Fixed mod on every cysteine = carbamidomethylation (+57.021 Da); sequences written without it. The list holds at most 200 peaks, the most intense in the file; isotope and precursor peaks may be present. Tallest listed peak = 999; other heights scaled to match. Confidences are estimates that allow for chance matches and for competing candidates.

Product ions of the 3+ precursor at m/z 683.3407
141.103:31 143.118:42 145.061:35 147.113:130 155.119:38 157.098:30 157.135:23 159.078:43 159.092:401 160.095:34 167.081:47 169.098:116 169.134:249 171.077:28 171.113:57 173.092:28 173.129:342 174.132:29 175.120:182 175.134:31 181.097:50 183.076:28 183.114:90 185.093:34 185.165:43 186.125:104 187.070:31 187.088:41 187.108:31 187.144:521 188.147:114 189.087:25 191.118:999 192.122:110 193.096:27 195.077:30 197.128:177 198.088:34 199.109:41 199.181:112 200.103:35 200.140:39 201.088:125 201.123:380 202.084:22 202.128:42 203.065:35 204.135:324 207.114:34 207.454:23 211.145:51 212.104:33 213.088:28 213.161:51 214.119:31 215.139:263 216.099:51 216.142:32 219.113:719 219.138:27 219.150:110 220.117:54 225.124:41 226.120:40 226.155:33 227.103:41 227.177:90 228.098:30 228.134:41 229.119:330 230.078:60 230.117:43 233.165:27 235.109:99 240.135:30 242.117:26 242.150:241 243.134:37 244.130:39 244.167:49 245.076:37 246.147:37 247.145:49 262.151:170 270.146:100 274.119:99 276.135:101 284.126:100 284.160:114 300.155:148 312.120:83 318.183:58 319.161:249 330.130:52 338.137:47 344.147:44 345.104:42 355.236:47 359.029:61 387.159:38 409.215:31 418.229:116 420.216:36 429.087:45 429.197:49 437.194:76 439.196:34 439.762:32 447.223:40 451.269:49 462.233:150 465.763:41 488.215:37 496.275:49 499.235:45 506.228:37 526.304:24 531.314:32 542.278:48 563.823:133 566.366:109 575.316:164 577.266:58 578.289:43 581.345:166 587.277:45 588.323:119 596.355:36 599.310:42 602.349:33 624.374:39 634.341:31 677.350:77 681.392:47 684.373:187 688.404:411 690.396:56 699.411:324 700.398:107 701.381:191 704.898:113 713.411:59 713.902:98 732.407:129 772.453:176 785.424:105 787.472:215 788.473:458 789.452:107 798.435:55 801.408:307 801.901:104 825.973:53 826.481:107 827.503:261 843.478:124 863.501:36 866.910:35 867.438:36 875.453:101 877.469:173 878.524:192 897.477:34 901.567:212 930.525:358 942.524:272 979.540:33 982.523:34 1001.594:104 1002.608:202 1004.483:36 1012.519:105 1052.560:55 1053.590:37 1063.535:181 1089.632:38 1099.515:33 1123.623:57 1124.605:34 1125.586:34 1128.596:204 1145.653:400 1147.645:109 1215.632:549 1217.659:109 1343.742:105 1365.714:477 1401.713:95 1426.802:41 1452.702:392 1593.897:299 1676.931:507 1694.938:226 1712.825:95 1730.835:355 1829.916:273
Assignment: AFVEAEWSWDKPALVN(+0.98)GK
Est. probability: 99%
Modified residues: deamidation on N16
Theoretical neutral mass: 2047.0051 Da
Cleavages seen: 15 of 17
From protein: Uncharacterized protein (SMACR_02671, A0A8S9A356)
Protein positions: 375-392
Neutral mass: 2047.000 Da
Interpreted peaks: 191.118 (a2) | 219.113 (b2) | 1215.632 (y11) | 159.092 (imm. W) | 1730.835 (y15) | 699.411 (y7) | 204.135 (y2) | 801.408 (y14++) | 1829.916 (y16) | 942.524 (y9) | 827.503 (y8) | 319.161 (y3) | 1128.596 (y10) | 300.155 (internal VEA) | 147.113 (y1) | 418.229 (y4) | 192.122 (a2 iso1) | 186.125 (y2-H2O) | 1401.713 (y12) | 1712.825 (b15-NH3) | 312.120 (internal EAE-H2O) | 677.350 (precursor-H2O+++) | 318.183 (b3) | 220.117 (b2 iso1) | 330.130 (internal EAE) | 496.275 (internal PALVN(+0.98)) | 429.197 (internal VEAE) | 599.310 (y11-H2O++) | 447.223 (b4) | 160.095 (imm. W iso1) | 602.349 (y6) | 531.314 (y5) | 187.108 (y2-NH3)

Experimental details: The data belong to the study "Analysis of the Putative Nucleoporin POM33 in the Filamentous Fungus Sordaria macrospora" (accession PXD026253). Sample species: Sordaria macrospora. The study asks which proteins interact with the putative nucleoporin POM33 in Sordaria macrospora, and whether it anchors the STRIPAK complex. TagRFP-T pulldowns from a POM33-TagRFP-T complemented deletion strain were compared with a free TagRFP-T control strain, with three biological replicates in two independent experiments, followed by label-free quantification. Recorded for this sample: material: mycelium; medium: biomalt maize medium (BMM), liquid; time: 3 days growth; extract: anti-TagRFP-T pulldown, in-gel tryptic digest. Protease used: trypsin. Spectrometer: Q Exactive HF. These are deconvoluted peaks, so an ion of higher charge, the precursor included, can appear at its 1+ m/z.